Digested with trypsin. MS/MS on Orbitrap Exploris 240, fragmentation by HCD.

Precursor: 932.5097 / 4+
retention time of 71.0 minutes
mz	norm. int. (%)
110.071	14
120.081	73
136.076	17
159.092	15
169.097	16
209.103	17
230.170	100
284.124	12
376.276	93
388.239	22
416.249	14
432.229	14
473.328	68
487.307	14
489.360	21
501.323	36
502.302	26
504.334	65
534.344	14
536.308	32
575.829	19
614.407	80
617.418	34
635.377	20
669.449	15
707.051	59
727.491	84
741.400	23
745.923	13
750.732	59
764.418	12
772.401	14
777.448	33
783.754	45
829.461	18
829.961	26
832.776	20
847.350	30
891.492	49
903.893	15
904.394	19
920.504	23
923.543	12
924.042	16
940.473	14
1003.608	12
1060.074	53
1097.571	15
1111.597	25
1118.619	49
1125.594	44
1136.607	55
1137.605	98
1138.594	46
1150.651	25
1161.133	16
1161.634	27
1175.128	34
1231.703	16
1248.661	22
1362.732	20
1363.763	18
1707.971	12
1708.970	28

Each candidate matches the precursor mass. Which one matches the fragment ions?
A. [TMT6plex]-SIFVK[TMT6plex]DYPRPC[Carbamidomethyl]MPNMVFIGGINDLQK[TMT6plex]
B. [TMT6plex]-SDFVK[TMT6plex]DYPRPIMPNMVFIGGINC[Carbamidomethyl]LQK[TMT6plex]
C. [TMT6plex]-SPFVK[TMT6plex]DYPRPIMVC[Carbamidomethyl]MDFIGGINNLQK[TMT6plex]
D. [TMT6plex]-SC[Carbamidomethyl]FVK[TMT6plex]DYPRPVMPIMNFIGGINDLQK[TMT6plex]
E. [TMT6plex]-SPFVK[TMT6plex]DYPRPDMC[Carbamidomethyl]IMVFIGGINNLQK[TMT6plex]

The answer is B, [TMT6plex]-SDFVK[TMT6plex]DYPRPIMPNMVFIGGINC[Carbamidomethyl]LQK[TMT6plex].

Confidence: 0.99
Marked peaks:
- imm. F, 120.081
- imm. Y, 136.076
- whole tag, 230.170
- y1, 376.276
- b2, 432.229
- y2-NH3, 487.307
- y2, 504.334
- b6++, 575.829
- y3, 617.418
- b14+++, 707.051
- b15+++, 750.732
- y4, 777.448
- b16+++, 783.754
- b17+++, 832.776
- y5, 891.492
- b14++, 1060.074
- y8, 1118.619
- b15++, 1125.594
- y25+++, 1137.605
- b6, 1150.651
- b16++, 1175.128
- y9, 1231.703
- b17++, 1248.661
Probable second peptide in the scan: [TMT6plex]-GTILLPNMSSMLK[TMT6plex], 2+, precursor 932.05. Ions: b2 388.239, y2 489.360, b3 501.323, b4 614.407, b5 727.491, y8 1136.607